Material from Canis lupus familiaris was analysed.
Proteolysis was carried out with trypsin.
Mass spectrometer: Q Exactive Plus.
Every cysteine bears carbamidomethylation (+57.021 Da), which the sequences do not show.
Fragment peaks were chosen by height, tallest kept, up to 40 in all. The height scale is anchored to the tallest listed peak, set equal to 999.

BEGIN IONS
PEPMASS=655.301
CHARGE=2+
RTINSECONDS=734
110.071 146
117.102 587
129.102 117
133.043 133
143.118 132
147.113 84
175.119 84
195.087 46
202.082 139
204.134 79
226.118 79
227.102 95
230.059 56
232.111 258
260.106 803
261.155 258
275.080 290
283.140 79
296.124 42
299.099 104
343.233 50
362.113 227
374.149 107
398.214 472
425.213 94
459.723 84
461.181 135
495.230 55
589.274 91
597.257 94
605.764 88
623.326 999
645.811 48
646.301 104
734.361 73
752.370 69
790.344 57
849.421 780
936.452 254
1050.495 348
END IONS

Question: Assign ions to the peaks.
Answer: 147.113: y1+; 204.134: y2+; 261.155: y3+; 398.214: y4+; 623.326: y6+; 752.370: y7+; 849.421: y8+; 425.213: y8++; 936.452: y9+; 1050.495: y10+; 605.764: y11++; 260.106: b2+; 374.149: b3+; 461.181: b4+; 129.102: y1-H2O+; 734.361: y7-H2O+; 459.723: y9-H2O++; 597.257: y11-NH3++; 232.111: a2+; 646.301: precursor-H2O++; 195.087: int(HG); 202.082: int(NS); 226.118: int(PQ); 227.102: int(PE); 275.080: int(CN); 362.113: int(CNS); 589.274: int(PEPQH); 110.071: immonium H; 133.043: immonium C(cam)

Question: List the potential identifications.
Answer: VCNSPEPQHGGK
Match confidence: 99%
Alternative assignments: none found